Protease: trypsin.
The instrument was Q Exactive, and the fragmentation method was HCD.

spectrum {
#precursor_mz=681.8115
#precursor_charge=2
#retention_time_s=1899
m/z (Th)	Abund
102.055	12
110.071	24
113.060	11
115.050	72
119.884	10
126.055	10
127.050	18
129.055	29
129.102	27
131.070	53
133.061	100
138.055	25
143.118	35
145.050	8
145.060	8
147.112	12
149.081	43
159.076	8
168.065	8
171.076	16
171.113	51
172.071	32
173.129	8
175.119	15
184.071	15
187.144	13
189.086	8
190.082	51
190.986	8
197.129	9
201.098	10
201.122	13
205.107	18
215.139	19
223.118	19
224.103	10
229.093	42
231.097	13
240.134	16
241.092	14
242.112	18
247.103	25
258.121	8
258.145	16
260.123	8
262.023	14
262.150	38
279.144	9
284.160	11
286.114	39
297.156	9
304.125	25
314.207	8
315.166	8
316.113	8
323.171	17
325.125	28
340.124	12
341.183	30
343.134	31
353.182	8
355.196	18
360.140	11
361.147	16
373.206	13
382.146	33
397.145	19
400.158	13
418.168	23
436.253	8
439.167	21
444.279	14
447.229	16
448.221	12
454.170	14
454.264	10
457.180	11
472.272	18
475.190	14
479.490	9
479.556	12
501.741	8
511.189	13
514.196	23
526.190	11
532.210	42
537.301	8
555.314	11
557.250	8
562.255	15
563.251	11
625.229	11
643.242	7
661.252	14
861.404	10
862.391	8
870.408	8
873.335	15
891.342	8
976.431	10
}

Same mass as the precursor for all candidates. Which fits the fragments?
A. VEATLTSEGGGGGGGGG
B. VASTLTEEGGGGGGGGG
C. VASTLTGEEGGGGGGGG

Option B. Count of matched b and y ions: 9 for A, 13 for B and 11 for C.

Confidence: 0.99
Peak annotations:
ion	m/z
imm E	102.055
y2-H2O	115.050
y2	133.061
a2	143.118
b2	171.113
y3-H2O	172.071
y3	190.082
y4-H2O	229.093
b3-H2O	240.134
internal-AST-H2O	242.112
y4	247.103
b3	258.145
internal-AST	260.123
y5	304.125
internal-EEG	316.113
b4-H2O	341.183
internal-TEE	360.140
y6	361.147
internal-ASTL	373.206
y7	418.168
a5	444.279
b5-H2O	454.264
b5	472.272
y8	475.190
y9	532.210
b6-H2O	555.314
y10-H2O	643.242
y10	661.252
y12-H2O	873.335
y12	891.342